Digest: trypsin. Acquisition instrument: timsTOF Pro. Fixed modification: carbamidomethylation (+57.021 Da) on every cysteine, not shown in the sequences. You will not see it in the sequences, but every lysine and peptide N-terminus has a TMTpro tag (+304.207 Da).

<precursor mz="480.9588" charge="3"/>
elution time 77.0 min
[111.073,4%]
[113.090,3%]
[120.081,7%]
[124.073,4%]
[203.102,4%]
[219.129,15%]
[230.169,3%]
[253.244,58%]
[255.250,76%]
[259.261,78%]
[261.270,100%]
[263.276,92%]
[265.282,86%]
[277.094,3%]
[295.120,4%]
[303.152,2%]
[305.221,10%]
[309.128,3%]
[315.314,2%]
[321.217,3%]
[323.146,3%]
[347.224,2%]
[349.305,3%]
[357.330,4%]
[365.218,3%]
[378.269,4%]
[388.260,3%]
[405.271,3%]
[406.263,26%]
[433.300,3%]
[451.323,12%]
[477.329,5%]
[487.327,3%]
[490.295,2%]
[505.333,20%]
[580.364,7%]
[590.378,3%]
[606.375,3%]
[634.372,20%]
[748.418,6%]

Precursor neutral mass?
1439.855 Da, from (m/z − 1.00728) × 3.

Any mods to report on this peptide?
Modifications to report: none.

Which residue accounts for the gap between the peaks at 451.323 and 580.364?
Taking the difference yields 129.041, in agreement with glutamate (E), residue mass 129.043.

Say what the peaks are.
451.323: y1+ | 580.364: y2+ | 347.224: y3++ | 406.263: b1+ | 505.333: b2+ | 634.372: b3+ | 748.418: b4+ | 487.327: b2-H2O+ | 378.269: a1+ | 477.329: a2+ | 606.375: a3+

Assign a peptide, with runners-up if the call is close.
  TVENLEK, 0.99

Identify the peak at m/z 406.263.
The ion observed at m/z 406.263 is b1+. It represents the first residue (T), charge 1+.

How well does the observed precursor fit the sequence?
Theoretical m/z = 480.9566, thus error = +4.5 ppm.

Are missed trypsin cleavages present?
There are none.

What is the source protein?
Cytosolic purine 5'-nucleotidase (H671_3g8522, A0A061IFF4), residues 280 to 286; the same sequence is also encoded elsewhere (other genes: 1).